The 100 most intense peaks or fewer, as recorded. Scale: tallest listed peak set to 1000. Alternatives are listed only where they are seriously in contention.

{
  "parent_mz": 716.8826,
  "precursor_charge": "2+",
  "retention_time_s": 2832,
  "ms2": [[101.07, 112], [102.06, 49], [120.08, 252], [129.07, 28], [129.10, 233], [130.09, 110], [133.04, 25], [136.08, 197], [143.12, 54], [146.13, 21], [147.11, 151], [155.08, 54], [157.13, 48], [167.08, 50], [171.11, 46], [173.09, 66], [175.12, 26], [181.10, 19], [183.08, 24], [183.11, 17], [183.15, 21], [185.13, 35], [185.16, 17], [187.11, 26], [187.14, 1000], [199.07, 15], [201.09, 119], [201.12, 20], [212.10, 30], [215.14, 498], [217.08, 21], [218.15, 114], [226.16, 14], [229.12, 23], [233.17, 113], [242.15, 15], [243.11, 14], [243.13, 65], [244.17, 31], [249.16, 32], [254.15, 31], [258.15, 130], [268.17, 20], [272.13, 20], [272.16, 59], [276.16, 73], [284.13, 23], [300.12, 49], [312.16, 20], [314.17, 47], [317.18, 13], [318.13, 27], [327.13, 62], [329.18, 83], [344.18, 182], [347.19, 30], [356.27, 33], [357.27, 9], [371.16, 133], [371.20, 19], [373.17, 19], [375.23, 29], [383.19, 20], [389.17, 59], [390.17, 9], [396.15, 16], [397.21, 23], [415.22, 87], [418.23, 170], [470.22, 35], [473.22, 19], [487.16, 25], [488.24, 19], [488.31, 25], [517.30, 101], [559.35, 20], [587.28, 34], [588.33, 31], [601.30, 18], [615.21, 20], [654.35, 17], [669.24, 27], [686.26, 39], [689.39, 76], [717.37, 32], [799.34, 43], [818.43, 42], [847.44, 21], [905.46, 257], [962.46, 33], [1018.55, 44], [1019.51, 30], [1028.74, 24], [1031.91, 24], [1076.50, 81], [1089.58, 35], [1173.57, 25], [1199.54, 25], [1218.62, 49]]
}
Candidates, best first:
1. TLEAISETAVAEAK (0.99)
Modifications: none | Elemental formula: C61H105N15O24 | Monoisotopic mass: 1431.7457 Da | Matched intensity: 65% | Bond coverage: 12 of 13 | Source protein: Probable tRNA sulfurtransferase (thiI, A0AA87TEW9) | Protein positions: 83-96 | Order taken from the database: T1-L2
Peak assignments: 147.11: y1; 218.15: y2; 347.19: y3; 418.23: y4; 517.30: y5; 588.33: y6; 689.39: y7; 818.43: y8; 905.46: y9; 1018.55: y10; 1089.58: y11; 1218.62: y12; 215.14: b2; 344.18: b3; 415.22: b4; 129.10: y1-18; 130.09: y1-17; 201.12: y2-17; 329.18: y3-18; 397.21: b4-18; 187.14: a2; 143.12: internal-AV-28; 155.08: internal-TA-18; 157.13: internal-AI-28; 171.11: internal-AV; 173.09: internal-TA; 183.08: internal-EA-18; 185.13: internal-AI; 199.07: internal-SE-18; 201.09: internal-EA; 217.08: internal-SE; 242.15: internal-AVA; 243.13: internal-LE; 254.15: internal-AIS-18; 272.13: internal-AEA; 272.16: internal-AIS; 300.12: internal-SET-18; 314.17: internal-LEA; 318.13: internal-SET; 371.20: internal-AVAE; 389.17: internal-SETA; 102.06: immonium E; 390.17: internal-SETA iso1

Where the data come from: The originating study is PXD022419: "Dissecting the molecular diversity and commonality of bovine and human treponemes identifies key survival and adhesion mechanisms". Sample details: organism: Treponema sp. T19; material: cell pellet. Proteins were proteolysed with trypsin. Data acquired on Q Exactive.